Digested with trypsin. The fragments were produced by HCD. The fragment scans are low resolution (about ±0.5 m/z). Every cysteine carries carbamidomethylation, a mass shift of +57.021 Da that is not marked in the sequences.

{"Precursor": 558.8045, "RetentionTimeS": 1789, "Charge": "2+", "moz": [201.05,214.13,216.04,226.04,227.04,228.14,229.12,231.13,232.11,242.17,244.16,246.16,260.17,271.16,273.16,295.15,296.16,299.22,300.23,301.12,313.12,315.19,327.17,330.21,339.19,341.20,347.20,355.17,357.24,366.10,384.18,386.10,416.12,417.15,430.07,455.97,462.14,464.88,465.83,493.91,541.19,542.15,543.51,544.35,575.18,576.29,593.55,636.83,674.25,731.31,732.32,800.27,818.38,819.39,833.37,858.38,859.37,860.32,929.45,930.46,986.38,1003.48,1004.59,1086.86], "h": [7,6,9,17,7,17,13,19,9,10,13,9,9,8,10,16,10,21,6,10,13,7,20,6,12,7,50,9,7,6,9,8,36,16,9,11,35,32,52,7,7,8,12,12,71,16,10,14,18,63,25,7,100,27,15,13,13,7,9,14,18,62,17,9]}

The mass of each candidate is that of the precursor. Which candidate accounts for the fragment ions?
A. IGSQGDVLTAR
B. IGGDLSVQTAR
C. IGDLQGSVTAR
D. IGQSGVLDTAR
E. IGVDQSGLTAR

D
Matched b and y ions: 9 for A, 6 for B, 5 for C, 12 for D and 4 for E.

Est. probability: 0.99
Matched peaks:
mz,ion
228.14,y2-H2O
246.16,y2
271.16,a3
299.22,b3
330.21,y3-NH3
347.20,y3
357.24,y7-H2O++
366.10,y7++
386.10,b4
462.14,y4
464.88,y9-H2O++
542.15,b6
575.18,y5
576.29,y5 iso1
674.25,y6
731.31,y7
732.32,y7 iso1
800.27,y8-H2O
818.38,y8
819.39,y8 iso1
929.45,y9-NH3
986.38,y10-NH3
1003.48,y10
1004.59,y10 iso1